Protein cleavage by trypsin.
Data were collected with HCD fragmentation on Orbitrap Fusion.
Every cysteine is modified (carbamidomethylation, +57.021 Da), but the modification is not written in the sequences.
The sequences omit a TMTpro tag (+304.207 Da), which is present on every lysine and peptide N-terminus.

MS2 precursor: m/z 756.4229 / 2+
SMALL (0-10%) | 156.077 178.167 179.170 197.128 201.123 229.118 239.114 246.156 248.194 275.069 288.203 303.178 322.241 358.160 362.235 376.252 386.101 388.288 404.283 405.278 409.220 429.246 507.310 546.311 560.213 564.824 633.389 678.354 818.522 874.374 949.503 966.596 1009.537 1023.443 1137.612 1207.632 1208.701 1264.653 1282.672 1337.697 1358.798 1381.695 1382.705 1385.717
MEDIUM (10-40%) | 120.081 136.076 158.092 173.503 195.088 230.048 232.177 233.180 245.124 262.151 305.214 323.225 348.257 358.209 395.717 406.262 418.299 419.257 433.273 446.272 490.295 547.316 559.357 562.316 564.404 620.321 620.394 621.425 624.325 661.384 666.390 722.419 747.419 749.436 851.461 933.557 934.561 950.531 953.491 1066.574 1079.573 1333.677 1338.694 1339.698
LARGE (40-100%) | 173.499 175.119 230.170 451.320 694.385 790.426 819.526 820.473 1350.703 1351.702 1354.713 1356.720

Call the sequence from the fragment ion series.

The precursor sits at m/z 756.4229 with charge 2+, so the neutral mass is 1510.831 Da.

Starting from water plus a proton (19.018), the y series reads from the C-terminus:
y1 175.119: +156.101 = R
y2 262.151: +87.032 = S
y4 446.272: +184.121 = a gap, perhaps A + L/I
y5 559.357: +113.085 = L/I
y6 722.419: +163.062 = Y
y7 851.461: +129.042 = E
y8 950.531: +99.070 = V
y9 1079.573: +129.042 = E
What is left from the last y ion to MH+: 432.27 = Q with the terminal +304.21

b series, N-terminal end first, starting from the mass of a proton (1.007):
b1 433.273: +432.266 = Q with the terminal +304.21
b2 562.316: +129.043 = E
b3 661.384: +99.068 = V
b4 790.426: +129.042 = E
b5 953.491: +163.065 = Y
b6 1066.574: +113.083 = L/I
b7 1137.612: +71.038 = A
Interval from the last b ion to the full peptide (MH+ less H2O): 356.22 = a gap (residues unknown)

The complement of y 262.151 lies 113.08 from b 1137.612: L/I

The peptide comes out as QEVEYIALSR, calculated mass 1510.832 Da. The mass differences alone cannot distinguish L from I.

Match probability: 0.99
Ions assigned:
b4	790.426
y1	175.119
b5	953.491
y6	722.419
whole tag	305.214
imm(Y)	136.076
b2	562.316
b1	433.273
y8	950.531
b3	661.384
y7	851.461
y2-NH3	245.124
y4	446.272
y5	559.357
y9	1079.573
y2	262.151
y1-NH3	158.092
b6	1066.574
y3-NH3	358.209
precursor-H2O 2+	747.419
b7	1137.612
a3	633.389
y4-NH3	429.246
a1	405.278
EVE internal	358.160
Likely co-fragmented peptide: GGAGFPTGLK [z=2] - b2 419.257, y1 451.320, b3 490.295, b4 547.316, y2 564.404, y3 621.425, b5 694.385, y5 819.526, b8 949.503, y6 966.596